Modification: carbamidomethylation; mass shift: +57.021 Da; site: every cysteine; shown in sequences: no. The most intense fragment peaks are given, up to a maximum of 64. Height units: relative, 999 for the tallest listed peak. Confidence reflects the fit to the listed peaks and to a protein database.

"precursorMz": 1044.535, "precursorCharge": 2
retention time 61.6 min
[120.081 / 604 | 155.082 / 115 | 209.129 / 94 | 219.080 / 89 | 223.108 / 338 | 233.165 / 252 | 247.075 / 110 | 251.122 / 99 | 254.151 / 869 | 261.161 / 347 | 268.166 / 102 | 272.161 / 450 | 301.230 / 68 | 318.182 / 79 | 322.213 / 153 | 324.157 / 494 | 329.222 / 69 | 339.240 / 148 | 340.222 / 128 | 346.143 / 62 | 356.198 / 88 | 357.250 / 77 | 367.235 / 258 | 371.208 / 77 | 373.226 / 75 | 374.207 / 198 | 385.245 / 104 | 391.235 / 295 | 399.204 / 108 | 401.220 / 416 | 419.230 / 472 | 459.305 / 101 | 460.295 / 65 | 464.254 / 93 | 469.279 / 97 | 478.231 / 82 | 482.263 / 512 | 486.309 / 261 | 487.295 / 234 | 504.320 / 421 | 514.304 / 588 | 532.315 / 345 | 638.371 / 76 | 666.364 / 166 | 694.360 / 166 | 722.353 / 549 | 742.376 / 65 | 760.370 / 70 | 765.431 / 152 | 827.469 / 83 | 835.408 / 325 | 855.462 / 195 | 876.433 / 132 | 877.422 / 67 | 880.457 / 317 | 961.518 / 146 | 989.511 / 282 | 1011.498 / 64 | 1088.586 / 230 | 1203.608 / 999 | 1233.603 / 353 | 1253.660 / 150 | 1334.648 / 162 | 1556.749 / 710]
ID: GTLFLPPEPGPFPGIVDMFG (prob. 0.90)
Modified residues: none
Chemical formula: C101H146N20O26S
Theoretical neutral mass: 2087.0438 Da
Backbone bonds with an ion: 6 of 19
Residues whose order the peaks leave open: G1-L3, P6-E8, P9-F12, P13-M18, F19-G20
Assignments: b3-H2O (254.151) | y15 (1556.749) | immonium F (120.081) | b5-H2O (514.304) | int PGIVD (482.263) | int PPE (324.157) | b4 (419.230) | b3 (272.161) | a5 (504.320) | b4-H2O (401.220) | y12 (1233.603) | int LF (261.161) | b5 (532.315) | y2 (223.108) | y8 (835.408) | a4 (391.235) | int PGIV (367.235) | int LF-CO (233.165) | b11-H2O (1088.586) | b8 (855.462) | b12 (1253.660) | int PG (155.082) | int DM (247.075) | int PGPF (399.204) | int PGI (268.166) | int DM-CO (219.080) | a8 (827.469) | int PPEPG (478.231) | int VDM (346.143)

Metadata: The sample was obtained from Homo sapiens. Method used for fragmentation: HCD.